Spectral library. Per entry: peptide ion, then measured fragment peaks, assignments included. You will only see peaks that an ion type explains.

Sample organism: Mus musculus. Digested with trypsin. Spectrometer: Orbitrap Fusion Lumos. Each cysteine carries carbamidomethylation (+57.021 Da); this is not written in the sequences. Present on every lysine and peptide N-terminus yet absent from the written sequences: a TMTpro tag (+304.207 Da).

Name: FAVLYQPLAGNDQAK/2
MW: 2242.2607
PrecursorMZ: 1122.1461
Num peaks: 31
101.072 3 imm(Q)
136.077 3 imm(Y)
183.151 2 internal PL-CO
211.145 4 internal PL
292.130 4 internal YQ
305.216 22 intact tag
339.205 4 internal QPL
424.292 17 a1
451.323 32 y1
452.284 51 b1
495.327 8 a2
522.361 17 y2
523.322 86 b2
568.274 8 internal PLAGND
594.397 20 a3
622.391 100 b3
633.389 9 y3-NH3
650.418 24 y3
707.481 8 a4
735.476 83 b4
765.446 10 y4
870.542 12 a5
898.541 36 b5
919.490 3 y6-NH3
936.513 18 y6
1007.553 17 y7
1026.597 32 b6
1199.671 4 y9-H2O
1217.687 39 y9
1327.729 3 y10-H2O
1328.715 5 y10-NH3
ID confidence: near certain

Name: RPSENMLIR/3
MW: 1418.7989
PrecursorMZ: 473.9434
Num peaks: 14
102.056 12 imm(E)
104.053 13 imm(M)
112.088 24 imm(R-NH3)
158.093 26 y1-NH3
175.120 100 y1
271.178 10 y2-NH3
305.219 19 intact tag
444.746 15 b5^2+
510.268 11 b6^2+
646.380 12 y5
757.419 6 b4-NH3
774.450 24 b4
862.444 11 y7
959.503 52 y8
ID confidence: near certain

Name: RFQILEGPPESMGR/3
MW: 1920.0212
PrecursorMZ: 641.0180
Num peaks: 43
104.053 10 imm(M)
112.088 16 imm(R-NH3)
120.081 16 imm(F)
155.083 11 internal GP
158.093 18 y1-NH3
175.120 45 y1
215.113 17 y2-NH3
231.162 8 b1^2+
276.136 11 internal FQ
324.157 10 internal PPE
338.658 11 y6^2+
346.156 8 y3-NH3
360.213 9 b3-NH3^2+
368.727 15 b3^2+
387.187 13 y7^2+
425.272 11 b4^2+
450.214 45 y4
481.812 15 b5^2+
546.332 22 b6^2+
574.844 80 b7^2+
579.261 8 y5
591.360 15 b2-NH3
608.391 15 b2
623.376 14 b8^2+
676.310 58 y6
719.417 45 b3-NH3
736.420 21 b10^2+
756.337 12 y7-NH3
770.931 8 b11-H2O^2+
773.363 44 y7
779.938 9 b11^2+
813.358 14 y8-NH3
830.385 100 y8
832.499 19 b4-NH3
873.962 8 b13^2+
941.420 11 y9-H2O
959.430 55 y9
1063.661 10 a6
1072.516 46 y10
1091.650 10 b6
1148.685 12 b7
1185.597 16 y11
1460.729 20 y13
ID confidence: near certain